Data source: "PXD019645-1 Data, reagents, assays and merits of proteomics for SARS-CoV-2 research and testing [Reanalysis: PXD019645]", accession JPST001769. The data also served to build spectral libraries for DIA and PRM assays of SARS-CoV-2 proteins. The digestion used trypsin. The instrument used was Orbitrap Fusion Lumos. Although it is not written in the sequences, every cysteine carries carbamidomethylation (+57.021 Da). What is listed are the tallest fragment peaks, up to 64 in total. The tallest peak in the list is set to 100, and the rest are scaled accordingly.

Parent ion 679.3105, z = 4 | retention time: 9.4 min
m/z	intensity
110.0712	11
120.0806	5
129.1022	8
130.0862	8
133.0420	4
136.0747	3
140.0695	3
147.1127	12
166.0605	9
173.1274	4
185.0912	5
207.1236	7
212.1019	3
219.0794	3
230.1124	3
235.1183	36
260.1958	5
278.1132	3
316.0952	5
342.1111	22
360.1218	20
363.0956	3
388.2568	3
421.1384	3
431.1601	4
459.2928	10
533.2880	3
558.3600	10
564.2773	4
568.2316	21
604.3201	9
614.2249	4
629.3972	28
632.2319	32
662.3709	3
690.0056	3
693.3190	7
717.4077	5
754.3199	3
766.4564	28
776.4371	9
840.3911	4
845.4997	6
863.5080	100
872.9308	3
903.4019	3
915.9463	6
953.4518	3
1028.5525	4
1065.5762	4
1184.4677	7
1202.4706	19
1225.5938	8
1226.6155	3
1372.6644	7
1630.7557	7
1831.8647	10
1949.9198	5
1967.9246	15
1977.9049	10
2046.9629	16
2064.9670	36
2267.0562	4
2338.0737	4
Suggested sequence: QTM(+15.99)ASDPHSLEEFCSDPHAVAGALK, 0.99
PTMs: oxidation on M3
Chemical formula: C114H176N32O41S2
Intensity explained: 72%
Cleavages seen: 18 of 24
Stretches of unproven order: Q1-T2, S5-D6, S9-L10, S15-D16, G22-A23
Matched peaks: 863.5080 = y9 | 235.1183 = internal-PH | 2064.9670 = y19 | 632.2319 = b6-18 | 629.3972 = y7 | 766.4564 = y8 | 360.1218 = b3-17 | 2046.9629 = y19-18 | 1967.9246 = y18 | 147.1127 = y1 | 110.0712 = Imm-H | 459.2928 = y5 | 558.3600 = y6 | 130.0862 = y1-17 | 129.1022 = y1-18 | 1225.5938 = y12 | 693.3190 = internal-PHSLEE | 207.1236 = internal-PH-28 | 1372.6644 = y13 | 1630.7557 = y15 | 915.9463 = y17^2 | 120.0806 = Imm-F | 260.1958 = y2 | 1949.9198 = y18-18 | 2338.0737 = y22 | 1065.5762 = y11 | 564.2773 = internal-PHSLE | 133.0420 = Imm-C(cam) | 2267.0562 = y21 | 431.1601 = b4-17 | 212.1019 = b2-18 | 421.1384 = internal-M(+15.99)ASD | 363.0956 = internal-CSD | 388.2568 = y4 | 219.0794 = internal-M(+15.99)A | 533.2880 = y11^2 | 230.1124 = b2